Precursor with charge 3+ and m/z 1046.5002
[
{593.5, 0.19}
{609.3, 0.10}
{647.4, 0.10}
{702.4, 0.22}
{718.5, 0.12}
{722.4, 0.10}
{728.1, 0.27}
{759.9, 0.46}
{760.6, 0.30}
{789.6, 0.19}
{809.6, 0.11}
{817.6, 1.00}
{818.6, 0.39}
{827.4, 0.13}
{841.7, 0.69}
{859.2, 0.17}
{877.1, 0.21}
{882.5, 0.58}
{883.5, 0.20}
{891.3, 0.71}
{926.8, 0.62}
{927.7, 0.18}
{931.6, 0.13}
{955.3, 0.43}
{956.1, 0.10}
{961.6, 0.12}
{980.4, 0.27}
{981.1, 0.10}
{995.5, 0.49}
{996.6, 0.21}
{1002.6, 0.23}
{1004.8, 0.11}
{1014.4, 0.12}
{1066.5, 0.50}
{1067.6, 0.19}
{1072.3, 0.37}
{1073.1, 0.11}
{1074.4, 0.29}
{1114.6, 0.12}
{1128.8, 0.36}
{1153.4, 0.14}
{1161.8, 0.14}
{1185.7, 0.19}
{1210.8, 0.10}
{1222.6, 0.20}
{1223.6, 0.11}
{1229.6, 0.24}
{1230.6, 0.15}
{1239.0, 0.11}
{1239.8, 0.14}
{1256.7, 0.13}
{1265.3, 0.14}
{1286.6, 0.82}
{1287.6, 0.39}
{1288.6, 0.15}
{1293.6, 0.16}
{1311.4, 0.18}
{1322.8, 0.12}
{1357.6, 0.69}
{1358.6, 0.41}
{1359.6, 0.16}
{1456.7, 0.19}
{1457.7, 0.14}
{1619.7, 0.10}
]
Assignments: 609.3 [y5] | 722.4 [y6] | 882.5 [y7] | 995.5 [y8] | 1066.5 [y9] | 1229.6 [y10] | 1286.6 [y11] | 1357.6 [y12] | 1456.7 [y13] | 1619.7 [y14] | 1210.8 [y22^2+] | 647.4 [b3] | 718.5 [b4] | 817.6 [b5] | 1114.6 [b8] | 1185.7 [b9] | 593.5 [b9^2+] | 702.4 [b11^2+] | 759.9 [b12^2+] | 841.7 [b13^2+] | 891.3 [b14^2+] | 926.8 [b15^2+] | 955.3 [b16^2+] | 1072.3 [b18^2+] | 1128.8 [b19^2+] | 1265.3 [b21^2+] | 1322.8 [b22^2+] | 818.6 [b5 isotope] | 883.5 [y7 isotope] | 996.6 [y8 isotope] | 1067.6 [y9 isotope] | 1230.6 [y10 isotope] | 1287.6 [y11 isotope] | 1358.6 [y12 isotope] | 1457.7 [y13 isotope]
Ranking:
1. (itraq8)-RGEAVPEAAAM(ox)DYVAGYALC(cam)LDM(ox)TAR	99%
Modified residues: an iTRAQ 8-plex tag on the N-terminus, oxidation on M11, carbamidomethylation on C20 and oxidation on M23
Calculated monoisotopic mass: 3136.4934 Da
Intensity explained: 71%
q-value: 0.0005
Source protein: Oxaloacetate tautomerase FAHD1, mitochondrial (Fahd1, Q6AYQ8)
Precursor neutral mass: 3136.479 Da

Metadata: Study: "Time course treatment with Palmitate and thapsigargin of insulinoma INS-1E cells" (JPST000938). Sample source (organism): Rattus rattus. Proteolytic enzyme: trypsin. Fragment spectra were generated by CID and measured on LTQ Orbitrap Velos. Fragment m/z values are accurate only to about 0.5.